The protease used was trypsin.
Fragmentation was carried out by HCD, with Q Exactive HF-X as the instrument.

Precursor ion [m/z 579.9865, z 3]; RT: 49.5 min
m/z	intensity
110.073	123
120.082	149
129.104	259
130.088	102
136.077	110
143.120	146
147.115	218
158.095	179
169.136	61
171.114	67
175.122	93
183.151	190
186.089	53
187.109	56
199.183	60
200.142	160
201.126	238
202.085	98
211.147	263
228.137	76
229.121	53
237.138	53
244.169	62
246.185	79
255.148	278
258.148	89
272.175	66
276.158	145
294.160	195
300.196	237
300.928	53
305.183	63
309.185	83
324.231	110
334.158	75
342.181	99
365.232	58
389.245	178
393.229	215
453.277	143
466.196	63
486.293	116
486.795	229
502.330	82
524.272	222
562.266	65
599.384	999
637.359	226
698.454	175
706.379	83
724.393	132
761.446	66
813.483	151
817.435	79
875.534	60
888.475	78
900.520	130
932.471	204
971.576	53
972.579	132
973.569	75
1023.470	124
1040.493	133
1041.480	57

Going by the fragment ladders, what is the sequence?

Taking the precursor at m/z 579.9865 with its charge of 3+, we get a neutral mass of 1736.938 Da.

y-ion ladder, read starting at the C-terminus, from H2O plus a proton (19.018):
y1 147.115: +128.097 = K
y2 276.158: +129.043 = E
y3 389.245: +113.087 = L/I
y4 502.330: +113.085 = L/I
y5 599.384: +97.054 = P
y6 698.454: +99.070 = V
y7 813.483: +115.029 = D
y8 900.520: +87.037 = S
Delta mass, final y ion to intact peptide (MH+): 837.42 = a gap (residues unknown)

The b ions, taken from the N-terminus, build up from a proton (1.007):
b ion 294.160: +293.153 = a gap (could be H + R, in either order)
b ion 393.229: +99.069 = V
b ion 524.272: +131.043 = M
b ion 637.359: +113.087 = L/I
b ion 724.393: +87.034 = S
b ion 1040.493: +316.100 = a gap (residues unknown)

Joining the ladders at b 724.393 and y 900.520: 114.04 = N

From these steps alone: (293.153 Da)VMLSNSDVPLLEK. L is written for L/I.

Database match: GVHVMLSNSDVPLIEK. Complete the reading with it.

GVH weighs 293.149, for the gap of 293.153.
Its calculated mass is 1736.913 Da, and the precursor gives 1736.938.

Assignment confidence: 0.99
Assigned peaks:
* 110.073 = H immonium
* 129.104 = a2
* 130.088 = y1-17
* 147.115 = y1
* 183.151 = int. PL-28
* 201.126 = int. LS
* 202.085 = int. SN
* 211.147 = int. PL
* 237.138 = int. VH
* 258.148 = y2-18
* 276.158 = y2
* 294.160 = b3
* 300.196 = y5^2
* 324.231 = int. PLI
* 365.232 = a4
* 389.245 = y3
* 393.229 = b4
* 453.277 = int. PLIE
* 502.330 = y4
* 524.272 = b5
* 599.384 = y5
* 637.359 = b6
* 698.454 = y6
* 706.379 = b7-18
* 724.393 = b7
* 813.483 = y7
* 900.520 = y8
* 1023.470 = b10-17
* 1040.493 = b10